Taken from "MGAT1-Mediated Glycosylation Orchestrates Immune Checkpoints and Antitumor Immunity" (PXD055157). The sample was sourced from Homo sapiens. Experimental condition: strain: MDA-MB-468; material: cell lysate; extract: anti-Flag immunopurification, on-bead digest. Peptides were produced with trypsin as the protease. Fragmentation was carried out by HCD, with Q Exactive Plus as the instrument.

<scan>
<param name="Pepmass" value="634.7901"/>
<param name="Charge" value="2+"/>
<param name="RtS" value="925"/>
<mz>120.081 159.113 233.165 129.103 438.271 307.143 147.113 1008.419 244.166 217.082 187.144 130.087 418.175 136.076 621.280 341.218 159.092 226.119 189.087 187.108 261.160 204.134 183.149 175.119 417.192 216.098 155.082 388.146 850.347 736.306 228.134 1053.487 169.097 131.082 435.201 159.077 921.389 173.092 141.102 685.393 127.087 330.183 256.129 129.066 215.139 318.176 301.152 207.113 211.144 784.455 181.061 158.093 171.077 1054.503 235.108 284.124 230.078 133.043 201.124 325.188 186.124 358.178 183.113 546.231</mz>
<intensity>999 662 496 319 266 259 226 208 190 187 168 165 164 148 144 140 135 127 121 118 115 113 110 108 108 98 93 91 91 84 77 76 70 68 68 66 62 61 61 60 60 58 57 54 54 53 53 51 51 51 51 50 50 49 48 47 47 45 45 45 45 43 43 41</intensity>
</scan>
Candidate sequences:
1. LFSANDWQC[Carbamidomethyl]K (confidence 99%)
Molecular formula: C56H81N15O17S | Bonds covered: 8 of 9 | Taxon: Homo sapiens | Neutral mass: 1267.566 Da | Termini: one end was not made by the enzyme | Stretches of unproven order: L1-F2
Labelled peaks: 120.081 [imm F], 233.165 [a2], 129.103 [y1-H2O], 307.143 [y2], 147.113 [y1], 1008.419 [y8], 130.087 [y1-NH3], 418.175 [y3-NH3], 621.280 [y4], 159.092 [imm W], 261.160 [b2], 417.192 [y3-H2O], 388.146 [int. SAND], 850.347 [y6], 736.306 [y5], 131.082 [int. SA-CO], 435.201 [y3], 159.077 [int. SA], 921.389 [y7], 330.183 [b3-H2O], 207.113 [int. FS-CO], 235.108 [int. FS], 230.078 [int. ND], 133.043 [imm C(cam)]